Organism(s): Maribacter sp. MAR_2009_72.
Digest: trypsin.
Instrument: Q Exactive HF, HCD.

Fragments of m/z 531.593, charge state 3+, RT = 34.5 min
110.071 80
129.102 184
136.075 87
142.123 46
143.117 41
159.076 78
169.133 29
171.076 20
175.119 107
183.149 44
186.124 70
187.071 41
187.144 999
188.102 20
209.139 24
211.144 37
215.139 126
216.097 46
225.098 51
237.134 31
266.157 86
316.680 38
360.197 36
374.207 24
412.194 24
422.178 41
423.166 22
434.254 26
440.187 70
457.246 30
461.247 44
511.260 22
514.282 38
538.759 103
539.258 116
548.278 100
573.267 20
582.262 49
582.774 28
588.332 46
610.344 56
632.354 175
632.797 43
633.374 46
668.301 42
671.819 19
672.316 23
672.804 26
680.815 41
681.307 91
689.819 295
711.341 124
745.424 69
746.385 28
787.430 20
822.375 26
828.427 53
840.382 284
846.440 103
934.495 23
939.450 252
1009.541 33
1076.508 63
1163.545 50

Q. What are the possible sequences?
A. {"TINTSHVEYSTANR": 0.99}

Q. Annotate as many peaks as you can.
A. 110.07 imm(H) | 136.08 imm(Y) | 175.12 y_1 | 187.14 a_2 | 188.10 internal NT-CO | 209.14 internal HV-CO | 215.14 b_2 | 216.10 internal NT | 225.10 internal SH | 237.13 internal HV | 360.20 y_3 | 440.19 internal NTSH | 461.25 y_4 | 538.76 y_9(2+) | 539.26 y_9(2+) 13C | 548.28 y_5 | 573.27 y_10-H2O(2+) | 632.80 y_11(2+) | 680.82 y_12-H2O(2+) | 681.31 y_12-NH3(2+) | 689.82 y_12(2+) | 711.34 y_6 | 822.38 y_7-H2O | 840.38 y_7 | 939.45 y_8 | 1076.51 y_9 | 1163.55 y_10

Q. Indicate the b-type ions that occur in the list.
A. b2.